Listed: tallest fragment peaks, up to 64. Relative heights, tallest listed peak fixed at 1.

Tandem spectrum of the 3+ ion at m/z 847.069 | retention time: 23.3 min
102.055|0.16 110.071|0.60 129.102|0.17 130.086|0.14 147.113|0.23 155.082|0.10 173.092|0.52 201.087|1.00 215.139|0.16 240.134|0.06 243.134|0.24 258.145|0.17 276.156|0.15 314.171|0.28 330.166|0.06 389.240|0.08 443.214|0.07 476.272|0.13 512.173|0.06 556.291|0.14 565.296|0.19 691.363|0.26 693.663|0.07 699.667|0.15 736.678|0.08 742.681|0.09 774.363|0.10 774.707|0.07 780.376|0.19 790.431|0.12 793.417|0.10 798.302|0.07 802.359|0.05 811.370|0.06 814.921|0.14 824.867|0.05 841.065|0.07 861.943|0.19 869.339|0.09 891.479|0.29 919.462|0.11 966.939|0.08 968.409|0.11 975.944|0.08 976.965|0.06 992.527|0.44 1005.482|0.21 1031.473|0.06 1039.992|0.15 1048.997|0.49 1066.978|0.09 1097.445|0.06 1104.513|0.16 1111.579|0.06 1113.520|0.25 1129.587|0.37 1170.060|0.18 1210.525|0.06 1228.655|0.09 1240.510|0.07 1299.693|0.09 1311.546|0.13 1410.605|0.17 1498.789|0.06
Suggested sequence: AELESGDDHSAQAVHTTVSQSLEK, probability 0.99
Modified residues: none
Monoisotopic mass: 2538.1834 Da
Matched intensity: 85%
Backbone bonds with an ion: 20 of 23
Precursor neutral mass: 2538.185 Da
Order not fixed by the main ion series: A1-E2, A11-Q12, S19-Q20
Peak identities: {"102.055": "immonium E", "110.071": "immonium H", "129.102": "y1-H2O", "130.086": "y1-NH3", "147.113": "y1", "173.092": "a2", "201.087": "b2", "215.139": "internal-EL-CO", "243.134": "internal-EL", "258.145": "y2-H2O", "276.156": "y2", "314.171": "b3", "330.166": "internal-LES", "389.240": "y3", "443.214": "b4", "476.272": "y4", "556.291": "y10-H2O²⁺", "565.296": "y10²⁺", "691.363": "y6", "742.681": "y21³⁺", "780.376": "y22³⁺", "790.431": "y7", "793.417": "y15²⁺", "824.867": "b16²⁺", "841.065": "parent-H2O³⁺", "861.943": "y16²⁺", "891.479": "y8", "919.462": "y17²⁺", "976.965": "y18²⁺", "992.527": "y9", "1005.482": "y19²⁺", "1039.992": "y20-H2O²⁺", "1048.997": "y20²⁺", "1066.978": "b21-H2O²⁺", "1104.513": "y21-H2O²⁺", "1111.579": "y10-H2O", "1113.520": "y21²⁺", "1129.587": "y10", "1170.060": "y22²⁺", "1228.655": "y11", "1240.510": "b12", "1299.693": "y12", "1311.546": "b13", "1410.605": "b14", "1498.789": "y14"}

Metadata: Digestion of the proteins employed trypsin. For these spectra the fragmentation method was HCD.